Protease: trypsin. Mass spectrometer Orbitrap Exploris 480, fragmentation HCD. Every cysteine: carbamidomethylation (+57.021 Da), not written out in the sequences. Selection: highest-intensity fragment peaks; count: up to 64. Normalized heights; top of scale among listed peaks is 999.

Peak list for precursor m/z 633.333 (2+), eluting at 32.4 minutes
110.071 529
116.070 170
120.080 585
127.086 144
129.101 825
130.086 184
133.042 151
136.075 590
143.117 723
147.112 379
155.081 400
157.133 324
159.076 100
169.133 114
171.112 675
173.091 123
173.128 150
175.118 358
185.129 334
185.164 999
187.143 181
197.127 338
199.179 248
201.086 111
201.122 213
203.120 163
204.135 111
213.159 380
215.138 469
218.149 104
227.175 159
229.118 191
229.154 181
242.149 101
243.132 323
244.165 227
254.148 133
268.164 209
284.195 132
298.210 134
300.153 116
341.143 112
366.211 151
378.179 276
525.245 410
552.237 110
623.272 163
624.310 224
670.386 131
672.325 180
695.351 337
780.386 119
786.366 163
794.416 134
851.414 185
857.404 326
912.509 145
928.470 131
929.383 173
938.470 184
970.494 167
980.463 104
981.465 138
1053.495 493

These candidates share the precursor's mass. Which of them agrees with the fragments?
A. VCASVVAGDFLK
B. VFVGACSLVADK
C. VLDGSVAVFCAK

Chosen: C (VLDGSVAVFCAK).

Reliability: high
Interpreted peaks: 120.08 = Imm-F, 129.10 = y1-H2O, 130.09 = y1-NH3, 133.04 = Imm-C(cam), 147.11 = y1, 185.16 = a2, 201.12 = y2-NH3, 213.16 = b2, 218.15 = y2, 378.18 = y3, 525.25 = y4, 624.31 = y5, 695.35 = y6, 794.42 = y7, 938.47 = y9, 1053.50 = y10